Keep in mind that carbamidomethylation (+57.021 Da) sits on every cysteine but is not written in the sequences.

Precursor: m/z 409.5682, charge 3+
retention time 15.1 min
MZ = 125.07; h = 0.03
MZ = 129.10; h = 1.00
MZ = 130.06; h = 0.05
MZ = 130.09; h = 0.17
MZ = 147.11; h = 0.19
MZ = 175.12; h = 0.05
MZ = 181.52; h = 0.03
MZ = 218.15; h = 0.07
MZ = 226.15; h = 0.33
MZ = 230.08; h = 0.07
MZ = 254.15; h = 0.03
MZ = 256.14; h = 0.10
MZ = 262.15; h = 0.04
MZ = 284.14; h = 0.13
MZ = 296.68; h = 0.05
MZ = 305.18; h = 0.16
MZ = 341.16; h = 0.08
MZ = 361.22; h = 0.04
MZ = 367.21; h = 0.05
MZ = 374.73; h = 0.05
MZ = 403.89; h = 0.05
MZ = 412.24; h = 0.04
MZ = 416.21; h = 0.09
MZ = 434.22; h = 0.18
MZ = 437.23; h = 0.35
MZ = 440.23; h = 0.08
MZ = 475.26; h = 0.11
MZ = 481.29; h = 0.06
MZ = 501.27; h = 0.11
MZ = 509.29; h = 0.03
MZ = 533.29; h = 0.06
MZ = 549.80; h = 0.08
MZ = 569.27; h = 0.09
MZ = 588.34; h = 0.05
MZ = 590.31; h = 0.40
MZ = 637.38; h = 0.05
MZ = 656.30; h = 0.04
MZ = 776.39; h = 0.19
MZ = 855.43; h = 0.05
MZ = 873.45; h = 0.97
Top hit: KPKPWGVESAK (prob. 99%)
Mods: none; Monoisotopic mass: 1225.6819 Da; Explained intensity: 88%; Cleavages seen: 10 of 10; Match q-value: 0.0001; From protein: Rhodanese-like domain-containing protein 4 (KIW84_045442, A0A9D5ARR1); Position in protein: 133-143; Neutral mass: 1225.683 Da; Order not shown by the fragments: none
Identified fragments: {"y1": 147.11, "y2": 218.15, "y3": 305.18, "y4": 434.22, "y5": 533.29, "y6": 590.31, "y7": 776.39, "y8": 873.45, "y8++": 437.23, "y9++": 501.27, "y10++": 549.80, "b2": 226.15, "b5": 637.38, "y1-H2O": 129.10, "y1-NH3": 130.09, "y4-H2O": 416.21, "y8-H2O": 855.43, "p-NH3+++": 403.89, "int PW-CO": 256.14, "int PW": 284.14, "int PWG": 341.16, "int KPW": 412.24, "int PWGV": 440.23, "int PKPW": 509.29, "int PWGVE": 569.27, "int PWGVES": 656.30}

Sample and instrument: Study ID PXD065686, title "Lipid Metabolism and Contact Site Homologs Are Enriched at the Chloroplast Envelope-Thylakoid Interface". The sample originates from Lathyrus oleraceus. Sample conditions: material: chloroplast membrane fraction; extract: sucrose gradient membrane fraction, in-gel tryptic digest. Digestion was done with trypsin. Instrument for these spectra: Orbitrap Eclipse.